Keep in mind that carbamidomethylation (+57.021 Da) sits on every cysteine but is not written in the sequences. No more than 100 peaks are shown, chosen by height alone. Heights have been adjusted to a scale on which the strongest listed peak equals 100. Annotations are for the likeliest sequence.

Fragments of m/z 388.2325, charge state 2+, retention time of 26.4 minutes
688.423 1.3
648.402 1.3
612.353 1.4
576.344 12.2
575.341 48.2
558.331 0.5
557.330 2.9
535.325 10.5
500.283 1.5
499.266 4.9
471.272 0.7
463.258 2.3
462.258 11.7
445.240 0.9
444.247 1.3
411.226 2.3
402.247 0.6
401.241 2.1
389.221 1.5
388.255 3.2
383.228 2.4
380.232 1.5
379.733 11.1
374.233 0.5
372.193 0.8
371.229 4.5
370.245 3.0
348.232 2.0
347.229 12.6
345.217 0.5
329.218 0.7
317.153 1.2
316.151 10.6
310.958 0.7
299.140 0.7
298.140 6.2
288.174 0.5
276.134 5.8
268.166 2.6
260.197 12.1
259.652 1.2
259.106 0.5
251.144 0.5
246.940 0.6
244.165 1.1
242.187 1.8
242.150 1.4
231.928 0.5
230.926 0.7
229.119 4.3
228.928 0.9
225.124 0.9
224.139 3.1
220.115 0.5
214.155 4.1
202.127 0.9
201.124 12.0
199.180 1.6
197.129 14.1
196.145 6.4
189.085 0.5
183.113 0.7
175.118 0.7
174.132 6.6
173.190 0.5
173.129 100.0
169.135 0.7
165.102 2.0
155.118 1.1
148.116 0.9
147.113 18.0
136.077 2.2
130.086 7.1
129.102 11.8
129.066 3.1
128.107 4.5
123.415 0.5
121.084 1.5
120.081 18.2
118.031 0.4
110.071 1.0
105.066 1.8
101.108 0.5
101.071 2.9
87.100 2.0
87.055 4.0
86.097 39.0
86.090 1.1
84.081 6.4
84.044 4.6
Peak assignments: 173.129 a(2) | 575.341 y(5) | 86.097 L/I immonium | 147.113 y(1) | 347.229 y(3) | 576.344 y(5) isotope | 260.197 y(2) | 201.124 b(2) | 129.102 y(1)-18 | 462.258 y(4) | 316.151 internal-IDS | 130.086 y(1)-17 | 174.132 a(2) isotope | 84.081 K-17 immonium | 298.140 internal-IDS-18 | 229.119 internal-ID | 557.330 y(5)-18 | 463.258 y(4) isotope | 411.226 b(4)-18 | 87.100 L/I immonium isotope | 348.232 y(3) isotope | 242.187 y(2)-18 | 444.247 y(4)-18 | 688.423 y(6) | 317.153 internal-IDS isotope | 202.127 b(2) isotope | 148.116 y(1) isotope | 299.140 internal-IDS-18 isotope | 183.113 b(2)-18 | 329.218 y(3)-18 | 101.108 K immonium | 288.174 y(5)^2 | 558.331 y(5)-18 isotope
Possible identities:
1. SIIDSLK (almost certain)
PTMs: none | Mass error: +2.2 ppm | Cleavages seen: 6 of 6 | Observed mass: 774.450 Da | Order taken from the database: none

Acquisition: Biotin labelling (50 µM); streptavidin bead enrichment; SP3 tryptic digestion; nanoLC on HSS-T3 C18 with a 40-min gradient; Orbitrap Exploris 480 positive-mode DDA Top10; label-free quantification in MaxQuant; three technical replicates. Sample conditions: organism: Plasmodium falciparum; strain: NF54; extract: streptavidin pull-down of biotinylated proteins; method: nanoLC-MS/MS Orbitrap Exploris 480 DDA positive mode. Protease for the digest: trypsin. For these spectra the fragmentation method was HCD.